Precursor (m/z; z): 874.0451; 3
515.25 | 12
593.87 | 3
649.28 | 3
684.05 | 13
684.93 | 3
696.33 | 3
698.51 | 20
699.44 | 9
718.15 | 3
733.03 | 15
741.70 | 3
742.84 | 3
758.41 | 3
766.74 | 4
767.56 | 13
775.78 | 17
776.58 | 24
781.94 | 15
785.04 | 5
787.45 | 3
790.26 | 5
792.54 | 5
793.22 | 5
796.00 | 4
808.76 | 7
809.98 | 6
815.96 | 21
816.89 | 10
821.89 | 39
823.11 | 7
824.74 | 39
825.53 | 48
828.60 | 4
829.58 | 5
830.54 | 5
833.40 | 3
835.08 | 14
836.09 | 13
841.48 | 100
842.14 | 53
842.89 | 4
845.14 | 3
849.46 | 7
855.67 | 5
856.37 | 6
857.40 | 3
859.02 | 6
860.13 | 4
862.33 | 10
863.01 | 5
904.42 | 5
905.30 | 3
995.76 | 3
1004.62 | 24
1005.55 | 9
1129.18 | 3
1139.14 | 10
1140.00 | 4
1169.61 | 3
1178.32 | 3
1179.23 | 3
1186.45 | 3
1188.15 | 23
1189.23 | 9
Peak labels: y5 515.25, y14 2+ 781.94, y16 2+ +PG 859.02, b6 696.33, b7 +H 833.40, b8 +A 904.42, b11 +PGQ 1186.45, b14 2+ +PLH 767.56, b22 2+ 1188.15, b23 3+ +V 825.53, y14-H3PO4 2+ 733.03, y22-H3PO4 2+ 1129.18, b19-H3PO4 2+ 1004.62, b22-H3PO4 2+ 1139.14, parent-H3PO4 3+ 841.48, b8 13C 905.30
Ranking:
#1 HQEETAHAPGQPLHC[Carbamidomethyl]STGS[Phospho]PGDVK (70%)
#2 HQEETAHAPGQPLHC[Carbamidomethyl]S[Phospho]TGSPGDVK (15%)
#3 HQEETAHAPGQPLHC[Carbamidomethyl]ST[Phospho]GSPGDVK (10%)

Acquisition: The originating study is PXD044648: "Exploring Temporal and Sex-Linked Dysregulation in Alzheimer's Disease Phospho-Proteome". The sample was sourced from Mus musculus. Recorded for this sample: material: hippocampus; time: 9 months of age; extract: TiO2-enriched phosphopeptides. Digestion: trypsin. Instrument and fragmentation method: LTQ Orbitrap Elite, CID. Expect fragment mass errors of up to 0.5 m/z.